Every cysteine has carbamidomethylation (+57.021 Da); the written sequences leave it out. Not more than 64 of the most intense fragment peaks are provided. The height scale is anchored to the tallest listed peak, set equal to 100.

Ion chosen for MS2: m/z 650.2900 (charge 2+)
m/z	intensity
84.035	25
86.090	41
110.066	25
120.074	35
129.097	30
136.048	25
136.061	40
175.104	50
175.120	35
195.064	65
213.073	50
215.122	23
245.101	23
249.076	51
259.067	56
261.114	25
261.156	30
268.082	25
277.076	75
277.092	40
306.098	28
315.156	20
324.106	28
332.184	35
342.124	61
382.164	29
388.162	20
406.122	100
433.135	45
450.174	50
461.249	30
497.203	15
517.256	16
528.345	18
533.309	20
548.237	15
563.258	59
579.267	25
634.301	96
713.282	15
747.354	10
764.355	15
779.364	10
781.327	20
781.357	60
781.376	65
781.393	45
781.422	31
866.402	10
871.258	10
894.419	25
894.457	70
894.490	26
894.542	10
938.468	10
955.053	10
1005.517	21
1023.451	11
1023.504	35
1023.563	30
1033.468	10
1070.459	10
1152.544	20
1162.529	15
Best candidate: M[Oxidation]EEIFAICDR, secure
Modified residues: oxidation on M1; Precursor error: +1.5 ppm; Share of listed intensity explained: 28%; Protein match: Ribose import ATP-binding protein RbsA (rbsA, P36947); Protein's organism: Bacillus subtilis; Residues the ladder does not order: C8-D9
Identified fragments:
y1	175.12
b2	277.09
b3	406.12
y3	450.17
y4	563.26
y5	634.30
y6-NH3	764.36
y6	781.36
y7	894.46
y8	1023.50
y9	1152.54

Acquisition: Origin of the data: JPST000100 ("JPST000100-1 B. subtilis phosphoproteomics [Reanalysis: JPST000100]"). Organism(s): Bacillus subtilis. The digesting enzyme was trypsin. The measurements were made on TripleTOF 5600.